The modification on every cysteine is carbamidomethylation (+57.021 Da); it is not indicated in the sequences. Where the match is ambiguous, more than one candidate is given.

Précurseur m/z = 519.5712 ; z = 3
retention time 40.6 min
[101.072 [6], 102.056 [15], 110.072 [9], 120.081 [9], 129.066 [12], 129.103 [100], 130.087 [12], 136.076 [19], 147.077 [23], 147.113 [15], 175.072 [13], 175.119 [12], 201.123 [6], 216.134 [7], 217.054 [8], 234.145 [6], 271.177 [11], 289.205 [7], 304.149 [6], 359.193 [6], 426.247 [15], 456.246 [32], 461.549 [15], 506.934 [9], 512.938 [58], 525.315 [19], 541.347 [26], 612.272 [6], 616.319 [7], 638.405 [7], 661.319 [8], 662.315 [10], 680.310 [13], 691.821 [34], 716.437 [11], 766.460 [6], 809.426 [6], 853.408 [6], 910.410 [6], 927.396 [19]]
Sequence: SSPERNDWEPPDK
Confidence: good
Mods: none; Theoretical neutral mass: 1555.6903 Da; Mass error: +0.9 ppm; Explained intensity: 44%; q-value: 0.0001; Species: Mus musculus; Observed mass: 1555.692 Da
Annotated peaks: {"Imm-E": 102.056, "y1-H2O": 129.103, "y1-NH3": 130.087, "a2": 147.077, "y1": 147.113, "b2": 175.072, "y3": 359.193, "y4": 456.246, "y11+++": 461.549, "internal PERND": 612.272, "y11++": 691.821}

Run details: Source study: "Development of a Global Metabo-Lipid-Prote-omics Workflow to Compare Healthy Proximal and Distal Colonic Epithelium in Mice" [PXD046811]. The sample was taken from Mus musculus. Conditions of this sample: genotype: wild type; health: healthy. Digested with trypsin. The instrument was Q Exactive HF-X, and the fragmentation method was HCD.